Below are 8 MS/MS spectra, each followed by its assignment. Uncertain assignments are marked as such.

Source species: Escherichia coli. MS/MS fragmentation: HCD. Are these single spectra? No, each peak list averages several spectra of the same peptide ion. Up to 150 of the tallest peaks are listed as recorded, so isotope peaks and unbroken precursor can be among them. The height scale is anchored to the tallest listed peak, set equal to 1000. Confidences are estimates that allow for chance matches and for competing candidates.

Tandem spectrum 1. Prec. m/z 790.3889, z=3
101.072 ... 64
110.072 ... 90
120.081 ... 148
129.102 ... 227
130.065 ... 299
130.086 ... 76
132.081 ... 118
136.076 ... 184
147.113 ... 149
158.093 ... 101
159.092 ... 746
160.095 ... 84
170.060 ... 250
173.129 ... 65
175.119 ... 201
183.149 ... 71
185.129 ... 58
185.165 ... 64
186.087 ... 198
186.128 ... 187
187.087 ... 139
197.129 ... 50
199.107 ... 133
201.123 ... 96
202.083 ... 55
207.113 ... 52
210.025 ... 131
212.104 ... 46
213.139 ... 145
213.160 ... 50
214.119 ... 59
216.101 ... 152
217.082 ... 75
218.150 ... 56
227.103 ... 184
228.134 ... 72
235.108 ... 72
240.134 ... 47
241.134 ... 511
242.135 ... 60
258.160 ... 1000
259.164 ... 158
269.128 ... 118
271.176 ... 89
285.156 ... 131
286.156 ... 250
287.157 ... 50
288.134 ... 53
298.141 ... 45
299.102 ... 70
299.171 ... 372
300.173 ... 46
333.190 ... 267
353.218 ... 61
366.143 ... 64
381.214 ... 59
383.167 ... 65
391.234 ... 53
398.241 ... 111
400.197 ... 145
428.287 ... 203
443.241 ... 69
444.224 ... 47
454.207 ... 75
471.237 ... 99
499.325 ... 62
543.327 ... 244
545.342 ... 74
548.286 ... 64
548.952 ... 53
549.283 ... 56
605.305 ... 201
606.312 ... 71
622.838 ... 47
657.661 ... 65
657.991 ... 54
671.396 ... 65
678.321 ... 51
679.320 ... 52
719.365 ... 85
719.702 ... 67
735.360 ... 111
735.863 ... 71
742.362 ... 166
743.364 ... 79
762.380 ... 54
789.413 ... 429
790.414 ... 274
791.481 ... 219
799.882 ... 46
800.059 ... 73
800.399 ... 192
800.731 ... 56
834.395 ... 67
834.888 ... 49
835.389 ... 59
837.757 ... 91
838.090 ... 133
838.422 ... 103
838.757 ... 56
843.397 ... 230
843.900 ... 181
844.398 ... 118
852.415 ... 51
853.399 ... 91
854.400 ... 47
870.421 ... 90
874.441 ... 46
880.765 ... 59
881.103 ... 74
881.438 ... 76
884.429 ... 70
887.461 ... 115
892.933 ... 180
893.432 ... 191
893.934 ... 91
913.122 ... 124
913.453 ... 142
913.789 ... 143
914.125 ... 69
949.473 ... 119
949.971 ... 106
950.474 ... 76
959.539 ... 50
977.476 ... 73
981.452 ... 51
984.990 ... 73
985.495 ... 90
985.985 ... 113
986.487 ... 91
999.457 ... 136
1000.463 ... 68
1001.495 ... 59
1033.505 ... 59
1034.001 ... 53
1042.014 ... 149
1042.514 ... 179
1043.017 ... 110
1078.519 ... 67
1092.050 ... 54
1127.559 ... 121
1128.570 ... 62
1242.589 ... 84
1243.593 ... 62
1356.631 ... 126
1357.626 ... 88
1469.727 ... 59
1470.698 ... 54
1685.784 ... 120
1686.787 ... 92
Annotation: 101.07 is immonium Q, 110.07 is immonium H, 129.10 is y1-18, 130.09 is y1-17, 147.11 is y1, 159.09 is immonium W, 160.10 is immonium W iso1, 258.16 is a2, 259.16 is a2 iso1, 286.16 is b2, 287.16 is b2 iso1, 333.19 is y2, 383.17 is b3-18, 443.24 is y3-18, 444.22 is y3-17, 454.21 is b4-18, 548.29 is y4, 605.31 is y5, 606.31 is y5 iso1, 735.36 is y12(2+), 735.86 is y12(2+) iso1, 742.36 is y6, 743.36 is y6 iso1, 799.88 is y13(2+), 834.40 is y14-18(2+), 834.89 is y14-18(2+) iso1, 835.39 is y14-18(2+) iso2, 843.40 is y14(2+), 843.90 is y14(2+) iso1, 844.40 is y14(2+) iso2, 852.42 is y7-18, 853.40 is y7-17, 854.40 is y7-17 iso1, 870.42 is y7, 884.43 is y15-17(2+), 892.93 is y15(2+), 893.43 is y15(2+) iso1, 893.93 is y15(2+) iso2, 949.47 is y16(2+), 949.97 is y16(2+) iso1, 950.47 is y16(2+) iso2, 981.45 is y8-18, 984.99 is y17(2+), 985.50 is y17(2+) iso1, 985.99 is y17(2+) iso2, 986.49 is y17(2+) iso3, 999.46 is y8, 1000.46 is y8 iso1, 1033.51 is y18-18(2+), 1034.00 is y18-18(2+) iso1, 1092.05 is y19(2+), 1127.56 is b10, 1128.57 is b10 iso1, 1242.59 is b11, 1243.59 is b11 iso1, 1356.63 is y11, 1357.63 is y11 iso1, 1469.73 is y12, 1685.78 is y14, 1686.79 is y14 iso1
Assignment: WVN[Deamidated]ALVSELNDKEQHGSQWK
Est. probability: 98%
Also possible: nothing close
Theoretical neutral mass: 2368.1448 Da; Explained intensity: 43%; Bond coverage: 18 of 19; Source protein: DNA gyrase subunit B (gyrB, P0AES6)

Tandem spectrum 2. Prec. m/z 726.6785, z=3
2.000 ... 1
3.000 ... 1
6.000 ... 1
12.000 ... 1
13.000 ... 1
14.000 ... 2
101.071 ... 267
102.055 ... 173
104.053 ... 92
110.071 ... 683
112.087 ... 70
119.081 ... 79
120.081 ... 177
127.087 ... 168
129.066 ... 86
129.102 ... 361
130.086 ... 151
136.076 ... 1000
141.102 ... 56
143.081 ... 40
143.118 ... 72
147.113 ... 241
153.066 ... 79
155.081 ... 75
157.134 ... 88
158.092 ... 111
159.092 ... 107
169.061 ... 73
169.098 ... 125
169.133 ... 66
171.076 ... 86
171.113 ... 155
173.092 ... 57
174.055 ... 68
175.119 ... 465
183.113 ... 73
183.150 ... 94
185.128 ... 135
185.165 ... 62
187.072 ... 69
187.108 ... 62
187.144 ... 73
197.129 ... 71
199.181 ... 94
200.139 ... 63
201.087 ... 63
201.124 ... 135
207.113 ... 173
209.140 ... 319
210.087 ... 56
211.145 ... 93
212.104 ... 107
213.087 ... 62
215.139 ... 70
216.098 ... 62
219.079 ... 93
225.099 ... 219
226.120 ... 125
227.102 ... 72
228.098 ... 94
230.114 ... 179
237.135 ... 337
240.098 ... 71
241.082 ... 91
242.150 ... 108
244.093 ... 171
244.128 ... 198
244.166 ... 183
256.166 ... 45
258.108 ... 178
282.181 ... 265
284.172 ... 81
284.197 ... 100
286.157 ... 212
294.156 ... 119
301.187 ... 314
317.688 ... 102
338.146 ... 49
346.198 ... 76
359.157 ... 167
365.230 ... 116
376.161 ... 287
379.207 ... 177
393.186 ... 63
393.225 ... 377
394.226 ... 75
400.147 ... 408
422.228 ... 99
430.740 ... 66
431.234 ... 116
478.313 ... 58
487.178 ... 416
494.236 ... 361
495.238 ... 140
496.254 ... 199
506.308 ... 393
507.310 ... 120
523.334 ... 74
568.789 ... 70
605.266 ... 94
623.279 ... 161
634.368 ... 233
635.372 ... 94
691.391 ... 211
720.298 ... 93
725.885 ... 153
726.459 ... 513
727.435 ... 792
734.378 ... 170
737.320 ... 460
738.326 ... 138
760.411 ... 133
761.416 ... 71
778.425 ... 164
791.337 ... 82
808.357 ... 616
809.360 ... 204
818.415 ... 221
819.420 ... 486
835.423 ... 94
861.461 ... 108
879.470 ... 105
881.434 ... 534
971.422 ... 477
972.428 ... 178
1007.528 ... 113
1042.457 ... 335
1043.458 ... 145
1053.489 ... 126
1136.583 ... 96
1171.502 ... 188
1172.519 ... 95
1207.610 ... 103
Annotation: 101.07 is immonium Q, 102.06 is immonium E, 110.07 is immonium H, 112.09 is immonium R-17, 136.08 is immonium Y, 158.09 is y1-17, 159.09 is immonium W, 173.09 is int. EA-28, 175.12 is y1, 201.09 is int. EA, 209.14 is a2, 212.10 is int. TQ-18, 216.10 is int. NE-28, 230.11 is int. TQ, 237.14 is b2, 240.10 is int. QE-18, 242.15 is int. LQ, 244.09 is int. NE, 256.17 is int. VGV, 258.11 is int. QE, 294.16 is b3, 317.69 is b6(2+), 346.20 is b7(2+), 359.16 is int. TQE, 365.23 is a4, 376.16 is y2-17, 393.19 is y2, 393.23 is b4, 394.23 is b4 iso1, 431.23 is b9-18(2+), 478.31 is a5, 494.24 is y3, 495.24 is y3 iso1, 506.31 is b5, 507.31 is b5 iso1, 568.79 is b11(2+), 605.27 is y4-18, 623.28 is y4, 634.37 is b6, 635.37 is b6 iso1, 691.39 is b7, 720.30 is y5-17, 737.32 is y5, 738.33 is y5 iso1, 760.41 is b8-18, 761.42 is b8-18 iso1, 778.43 is b8, 791.34 is y6-17, 808.36 is y6, 809.36 is y6 iso1, 861.46 is b9-18, 879.47 is b9, 971.42 is y7, 972.43 is y7 iso1, 1007.53 is b10, 1042.46 is y8, 1043.46 is y8 iso1, 1171.50 is y9, 1172.52 is y9 iso1, 1207.61 is b12
Assignment: HVGVLQGSTQEAYANETW[Dioxidation]R
Est. probability: 99%
Also possible: nothing close
Theoretical neutral mass: 2177.0138 Da; Explained intensity: 53%; Bond coverage: 17 of 18; Source protein: Lysine/arginine/ornithine-binding periplasmic protein (argT, P09551)

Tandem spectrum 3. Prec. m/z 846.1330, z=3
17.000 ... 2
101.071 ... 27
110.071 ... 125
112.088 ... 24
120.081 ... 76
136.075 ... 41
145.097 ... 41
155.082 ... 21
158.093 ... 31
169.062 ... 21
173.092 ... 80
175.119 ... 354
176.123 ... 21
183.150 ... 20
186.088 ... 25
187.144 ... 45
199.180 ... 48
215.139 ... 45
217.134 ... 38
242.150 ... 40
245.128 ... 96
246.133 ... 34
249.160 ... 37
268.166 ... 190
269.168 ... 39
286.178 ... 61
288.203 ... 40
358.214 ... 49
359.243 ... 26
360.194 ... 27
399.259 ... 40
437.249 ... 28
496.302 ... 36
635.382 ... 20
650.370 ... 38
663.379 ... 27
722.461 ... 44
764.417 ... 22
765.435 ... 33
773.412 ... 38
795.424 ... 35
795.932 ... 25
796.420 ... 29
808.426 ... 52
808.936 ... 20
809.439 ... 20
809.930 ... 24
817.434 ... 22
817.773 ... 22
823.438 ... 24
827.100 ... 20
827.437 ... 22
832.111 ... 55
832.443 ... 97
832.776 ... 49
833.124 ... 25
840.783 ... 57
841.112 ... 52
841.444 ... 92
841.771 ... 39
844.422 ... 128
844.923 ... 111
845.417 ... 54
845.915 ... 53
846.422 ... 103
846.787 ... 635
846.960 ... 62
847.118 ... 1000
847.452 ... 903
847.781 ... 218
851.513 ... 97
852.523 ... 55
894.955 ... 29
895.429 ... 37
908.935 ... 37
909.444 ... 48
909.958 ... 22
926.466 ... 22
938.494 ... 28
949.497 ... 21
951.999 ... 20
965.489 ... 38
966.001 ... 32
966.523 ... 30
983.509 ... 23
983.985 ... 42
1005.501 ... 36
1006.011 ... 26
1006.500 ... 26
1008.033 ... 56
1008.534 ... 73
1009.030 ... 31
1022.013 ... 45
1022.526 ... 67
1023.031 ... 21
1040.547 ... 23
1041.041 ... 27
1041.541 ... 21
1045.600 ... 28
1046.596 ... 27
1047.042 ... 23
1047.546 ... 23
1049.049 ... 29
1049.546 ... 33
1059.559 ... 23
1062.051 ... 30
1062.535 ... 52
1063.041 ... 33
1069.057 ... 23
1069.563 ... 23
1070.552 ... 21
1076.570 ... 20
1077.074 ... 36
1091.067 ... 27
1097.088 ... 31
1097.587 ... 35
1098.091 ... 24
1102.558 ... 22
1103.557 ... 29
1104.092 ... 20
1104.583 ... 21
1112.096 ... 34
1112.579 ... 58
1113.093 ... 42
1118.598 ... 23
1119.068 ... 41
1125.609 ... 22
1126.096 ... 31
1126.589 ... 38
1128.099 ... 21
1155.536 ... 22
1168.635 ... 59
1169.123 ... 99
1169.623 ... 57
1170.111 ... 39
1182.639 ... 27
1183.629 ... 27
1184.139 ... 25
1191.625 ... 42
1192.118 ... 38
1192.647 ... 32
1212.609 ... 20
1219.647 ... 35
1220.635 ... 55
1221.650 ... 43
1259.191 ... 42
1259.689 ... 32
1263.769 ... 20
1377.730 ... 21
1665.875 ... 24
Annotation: 101.07 is immonium Q, 110.07 is immonium H, 112.09 is immonium R-17, 120.08 is immonium F, 145.10 is a2, 155.08 is b2-18, 158.09 is y1-17, 173.09 is b2, 175.12 is y1, 176.12 is y1 iso1, 268.17 is b3-18, 269.17 is b3-18 iso1, 286.18 is b3, 288.20 is y2, 359.24 is y3, 399.26 is b4, 496.30 is y4, 722.46 is y6, 851.51 is y7, 852.52 is y7 iso1, 949.50 is y8-17, 966.52 is y8, 1126.10 is y19(2+), 1126.59 is y19(2+) iso1, 1182.64 is y20(2+)
Assignment: ATLLIET[Acetyl]LPAVFQMDEILHALR
Est. probability: 90%
Also possible: nothing close
Theoretical neutral mass: 2535.3771 Da; Explained intensity: 18%; Bond coverage: 10 of 21; Source protein: Malate synthase A (aceB, P08997)

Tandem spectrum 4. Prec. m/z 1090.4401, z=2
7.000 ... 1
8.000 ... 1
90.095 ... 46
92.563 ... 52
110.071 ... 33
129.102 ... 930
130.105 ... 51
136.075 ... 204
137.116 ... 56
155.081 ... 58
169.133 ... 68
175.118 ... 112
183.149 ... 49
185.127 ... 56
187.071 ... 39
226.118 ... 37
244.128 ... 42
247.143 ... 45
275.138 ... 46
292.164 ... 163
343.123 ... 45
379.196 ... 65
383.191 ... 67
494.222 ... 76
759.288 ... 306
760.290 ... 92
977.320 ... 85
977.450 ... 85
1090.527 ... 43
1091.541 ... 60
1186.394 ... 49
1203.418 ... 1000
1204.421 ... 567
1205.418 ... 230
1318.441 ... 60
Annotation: 136.08 is immonium Y, 155.08 is int. GP, 175.12 is y1, 275.14 is b2-17, 292.16 is b2, 379.20 is b3, 383.19 is int. GPLD, 494.22 is b4, 759.29 is y5, 760.29 is y5 iso1, 977.32 is y7, 977.45 is b9, 1186.39 is y9-17, 1203.42 is y9, 1204.42 is y9 iso1, 1205.42 is y9 iso2, 1318.44 is y10
Assignment: YKSDTGPLDPECDC[Carbamidomethyl]YTC[Carbamidomethyl]R
Est. probability: 90%
Also possible: nothing close
Theoretical neutral mass: 2178.8656 Da; Explained intensity: 66%; Bond coverage: 8 of 17; Source protein: Queuine tRNA-ribosyltransferase (tgt, P0A847)

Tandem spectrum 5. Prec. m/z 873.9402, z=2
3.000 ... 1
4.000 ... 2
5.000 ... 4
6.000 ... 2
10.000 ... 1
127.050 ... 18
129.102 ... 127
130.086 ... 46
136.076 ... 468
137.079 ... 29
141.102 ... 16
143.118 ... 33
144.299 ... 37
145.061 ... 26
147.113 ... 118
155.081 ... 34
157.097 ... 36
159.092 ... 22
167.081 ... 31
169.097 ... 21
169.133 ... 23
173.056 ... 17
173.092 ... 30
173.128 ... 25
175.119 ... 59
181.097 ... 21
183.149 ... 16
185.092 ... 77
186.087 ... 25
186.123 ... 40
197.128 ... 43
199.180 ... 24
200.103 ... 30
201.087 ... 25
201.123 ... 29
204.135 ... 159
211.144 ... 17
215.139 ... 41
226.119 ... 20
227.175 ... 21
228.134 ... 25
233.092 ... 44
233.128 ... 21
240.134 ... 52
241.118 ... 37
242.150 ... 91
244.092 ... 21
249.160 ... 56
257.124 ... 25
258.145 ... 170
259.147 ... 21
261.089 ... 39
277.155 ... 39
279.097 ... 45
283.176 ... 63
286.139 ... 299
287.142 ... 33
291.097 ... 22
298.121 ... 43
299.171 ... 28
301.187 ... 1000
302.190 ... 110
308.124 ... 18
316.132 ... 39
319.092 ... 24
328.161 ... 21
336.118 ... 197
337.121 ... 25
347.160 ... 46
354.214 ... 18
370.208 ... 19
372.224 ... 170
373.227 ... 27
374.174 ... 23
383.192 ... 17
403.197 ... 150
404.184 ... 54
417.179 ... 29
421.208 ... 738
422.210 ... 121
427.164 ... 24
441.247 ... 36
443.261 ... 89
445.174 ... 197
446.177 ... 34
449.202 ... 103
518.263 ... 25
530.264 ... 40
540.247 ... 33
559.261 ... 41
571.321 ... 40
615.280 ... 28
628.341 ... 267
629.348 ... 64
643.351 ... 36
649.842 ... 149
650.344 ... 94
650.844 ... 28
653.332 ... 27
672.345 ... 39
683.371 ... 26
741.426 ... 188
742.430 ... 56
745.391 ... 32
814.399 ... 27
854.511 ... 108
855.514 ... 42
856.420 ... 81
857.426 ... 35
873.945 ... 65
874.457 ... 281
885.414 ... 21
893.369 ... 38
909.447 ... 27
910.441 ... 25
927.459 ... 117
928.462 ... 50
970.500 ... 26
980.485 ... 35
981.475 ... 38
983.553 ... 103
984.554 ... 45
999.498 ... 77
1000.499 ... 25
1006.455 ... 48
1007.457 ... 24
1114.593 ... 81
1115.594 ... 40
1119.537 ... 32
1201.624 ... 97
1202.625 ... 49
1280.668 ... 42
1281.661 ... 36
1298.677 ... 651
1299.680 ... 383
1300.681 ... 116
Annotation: 129.10 is y1-18, 130.09 is y1-17, 136.08 is immonium Y, 137.08 is immonium Y iso1, 141.10 is int. AP-28, 145.06 is int. N[Deamidated]G-28, 147.11 is y1, 155.08 is int. PG, 157.10 is int. PS-28, 167.08 is int. PS-18, 169.10 is int. AP, 173.06 is int. N[Deamidated]G, 183.15 is int. LP-28, 185.09 is int. PS, 186.09 is int. GQ, 186.12 is y2-18, 199.18 is int. IL-28, 200.10 is int. QA, 204.14 is y2, 211.14 is int. LP, 226.12 is int. APG, 227.18 is int. IL, 240.13 is int. AAP, 257.12 is int. GQA, 261.09 is b2-18, 279.10 is b2, 283.18 is y3-18, 286.14 is int. N[Deamidated]GL, 287.14 is int. N[Deamidated]GL iso1, 298.12 is int. PSM-18, 299.17 is int. LGQ, 301.19 is y3, 302.19 is y3 iso1, 308.12 is a3, 316.13 is int. PSM, 319.09 is b3-17, 328.16 is int. GQAA, 336.12 is b3, 337.12 is b3 iso1, 354.21 is y4-18, 370.21 is int. LGQA, 372.22 is y4, 373.23 is y4 iso1, 374.17 is int. MEI, 383.19 is int. N[Deamidated]GLP, 421.21 is a4, 422.21 is a4 iso1, 443.26 is y5, 445.17 is int. PSME, 446.18 is int. PSME iso1, 449.20 is b4, 571.32 is y6, 615.28 is b6-18, 628.34 is y7, 629.35 is y7 iso1, 649.84 is y13(2+), 650.34 is y13(2+) iso1, 650.84 is y13(2+) iso2, 741.43 is y8, 742.43 is y8 iso1, 854.51 is y9, 855.51 is y9 iso1, 873.95 is precursor(2+), 893.37 is b8, 983.55 is y10, 984.55 is y10 iso1, 1006.46 is b9, 1007.46 is b9 iso1, 1114.59 is y11, 1115.59 is y11 iso1, 1119.54 is b10, 1201.62 is y12, 1202.63 is y12 iso1, 1280.67 is y13-18, 1281.66 is y13-18 iso1, 1298.68 is y13, 1299.68 is y13 iso1, 1300.68 is y13 iso2
Assignment: YN[Deamidated]GLPSMEILGQAAPGK
Est. probability: 99%
Also possible: nothing close
Theoretical neutral mass: 1745.8658 Da; Explained intensity: 76%; Bond coverage: 15 of 16; Source protein: Multidrug efflux pump subunit AcrB (acrB, P31224)

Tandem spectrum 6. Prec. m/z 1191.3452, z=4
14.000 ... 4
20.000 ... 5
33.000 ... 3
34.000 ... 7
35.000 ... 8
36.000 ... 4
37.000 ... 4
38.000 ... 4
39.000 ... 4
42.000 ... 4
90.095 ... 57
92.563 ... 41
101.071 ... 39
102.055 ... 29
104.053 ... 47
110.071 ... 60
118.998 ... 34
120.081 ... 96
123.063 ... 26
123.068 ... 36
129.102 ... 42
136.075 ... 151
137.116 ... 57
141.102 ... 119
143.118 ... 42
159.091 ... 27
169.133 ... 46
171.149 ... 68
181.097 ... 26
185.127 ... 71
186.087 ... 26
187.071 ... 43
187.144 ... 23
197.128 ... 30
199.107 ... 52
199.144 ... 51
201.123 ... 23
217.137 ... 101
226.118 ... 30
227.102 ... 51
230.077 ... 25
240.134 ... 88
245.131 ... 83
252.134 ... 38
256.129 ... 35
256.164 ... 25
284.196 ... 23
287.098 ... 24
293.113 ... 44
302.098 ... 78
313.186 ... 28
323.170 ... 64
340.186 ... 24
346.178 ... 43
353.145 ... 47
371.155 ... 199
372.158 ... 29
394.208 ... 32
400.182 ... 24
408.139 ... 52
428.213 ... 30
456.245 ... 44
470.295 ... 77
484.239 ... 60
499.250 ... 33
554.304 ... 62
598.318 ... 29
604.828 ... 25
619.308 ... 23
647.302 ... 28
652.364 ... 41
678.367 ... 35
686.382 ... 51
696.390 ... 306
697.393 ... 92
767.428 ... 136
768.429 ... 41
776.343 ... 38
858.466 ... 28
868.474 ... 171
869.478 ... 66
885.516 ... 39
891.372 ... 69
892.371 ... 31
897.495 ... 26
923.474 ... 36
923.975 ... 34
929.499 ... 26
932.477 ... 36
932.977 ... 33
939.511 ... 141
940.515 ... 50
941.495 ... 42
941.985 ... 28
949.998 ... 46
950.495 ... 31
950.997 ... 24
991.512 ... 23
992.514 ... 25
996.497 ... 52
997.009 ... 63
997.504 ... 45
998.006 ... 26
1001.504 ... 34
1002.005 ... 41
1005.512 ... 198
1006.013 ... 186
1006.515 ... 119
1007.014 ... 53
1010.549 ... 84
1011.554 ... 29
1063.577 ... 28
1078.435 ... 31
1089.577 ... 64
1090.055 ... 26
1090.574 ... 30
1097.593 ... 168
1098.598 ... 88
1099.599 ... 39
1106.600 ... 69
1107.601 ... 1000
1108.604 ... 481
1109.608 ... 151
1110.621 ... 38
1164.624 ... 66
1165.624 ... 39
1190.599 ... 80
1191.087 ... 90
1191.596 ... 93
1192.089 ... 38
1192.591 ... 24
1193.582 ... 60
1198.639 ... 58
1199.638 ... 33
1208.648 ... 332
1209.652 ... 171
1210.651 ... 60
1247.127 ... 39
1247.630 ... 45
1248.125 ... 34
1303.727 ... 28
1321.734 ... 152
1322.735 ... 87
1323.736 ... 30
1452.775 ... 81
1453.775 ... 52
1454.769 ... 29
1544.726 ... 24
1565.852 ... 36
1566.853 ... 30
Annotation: 101.07 is immonium Q, 102.06 is immonium E, 104.05 is immonium M, 110.07 is immonium H, 136.08 is immonium Y, 171.15 is a2, 199.14 is b2, 313.19 is b3, 428.21 is b4, 598.32 is b6, 686.38 is y6, 696.39 is b13-17(2+), 858.47 is y8, 929.50 is y9, 1001.50 is b19(2+), 1002.01 is b19(2+) iso1, 1097.59 is y11, 1098.60 is y11 iso1, 1099.60 is y11 iso2, 1198.64 is y12, 1199.64 is y12 iso1
Assignment: VVNDGIKYVIGHLCSSSTQPASDIYEDEGILM[Oxidation]ITPAATAPELTAR
Est. probability: 60%
Also possible: nothing close

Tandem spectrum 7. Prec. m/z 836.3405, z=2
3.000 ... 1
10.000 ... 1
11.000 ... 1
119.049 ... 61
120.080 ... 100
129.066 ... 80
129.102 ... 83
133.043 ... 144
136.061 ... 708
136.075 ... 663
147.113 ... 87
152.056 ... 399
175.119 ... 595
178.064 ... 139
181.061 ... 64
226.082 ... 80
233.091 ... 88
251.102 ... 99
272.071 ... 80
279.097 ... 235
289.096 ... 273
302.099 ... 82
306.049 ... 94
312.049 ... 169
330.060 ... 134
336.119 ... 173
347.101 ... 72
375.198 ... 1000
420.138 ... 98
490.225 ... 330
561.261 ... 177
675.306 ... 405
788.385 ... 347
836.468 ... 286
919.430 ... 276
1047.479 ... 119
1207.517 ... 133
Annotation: 133.04 is immonium C(cam), 136.08 is immonium Y, 175.12 is y1, 251.10 is a2, 279.10 is b2, 289.10 is int. C[Carbamidomethyl]Q, 302.10 is int. DGE, 336.12 is b3, 347.10 is int. GEC[Carbamidomethyl], 375.20 is y3, 420.14 is int. C[Carbamidomethyl]QM, 490.23 is y4, 561.26 is y5, 675.31 is y6, 788.39 is y7, 919.43 is y8, 1047.48 is y9, 1207.52 is y10
Assignment: YDGEC[Carbamidomethyl]QMINAN[Deamidated]AER
Est. probability: 99%
Also possible: nothing close
Theoretical neutral mass: 1670.6665 Da; Explained intensity: 66%; Bond coverage: 11 of 13; Source protein: 2',3'-cyclic-nucleotide 2'-phosphodiesterase/3'-nucleotidase (cpdB, P08331)

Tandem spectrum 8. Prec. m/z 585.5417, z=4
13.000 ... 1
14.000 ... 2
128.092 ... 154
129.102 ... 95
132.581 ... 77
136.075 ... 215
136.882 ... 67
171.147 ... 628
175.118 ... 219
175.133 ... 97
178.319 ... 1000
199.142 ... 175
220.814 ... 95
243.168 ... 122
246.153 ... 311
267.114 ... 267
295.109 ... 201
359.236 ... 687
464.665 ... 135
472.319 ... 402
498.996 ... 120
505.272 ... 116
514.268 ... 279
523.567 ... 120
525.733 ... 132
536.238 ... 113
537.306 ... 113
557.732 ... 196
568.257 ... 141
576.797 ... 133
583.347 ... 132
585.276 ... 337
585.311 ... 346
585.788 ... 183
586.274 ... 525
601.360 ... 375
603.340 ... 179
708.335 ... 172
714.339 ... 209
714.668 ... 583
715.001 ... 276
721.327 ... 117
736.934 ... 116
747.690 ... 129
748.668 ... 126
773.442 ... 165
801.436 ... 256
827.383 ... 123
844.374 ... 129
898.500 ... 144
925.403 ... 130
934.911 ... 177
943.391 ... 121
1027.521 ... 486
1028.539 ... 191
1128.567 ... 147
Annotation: 171.15 is a2, 175.12 is y1, 199.14 is b2, 246.15 is y2, 359.24 is y3, 472.32 is y4, 505.27 is y9-18(2+), 514.27 is y9(2+), 583.35 is y5-18, 601.36 is y5, 714.34 is y18(3+), 801.44 is y7, 925.40 is b16-18(2+), 1027.52 is y9, 1028.54 is y9 iso1, 1128.57 is y10
Assignment: VVM[Oxidation]SNHDFHKTPEAEEIIAR
Est. probability: 90%
Also possible: nothing close
Theoretical neutral mass: 2338.1376 Da; Explained intensity: 39%; Bond coverage: 9 of 19; Source protein: 3-dehydroquinate dehydratase (aroD, P05194)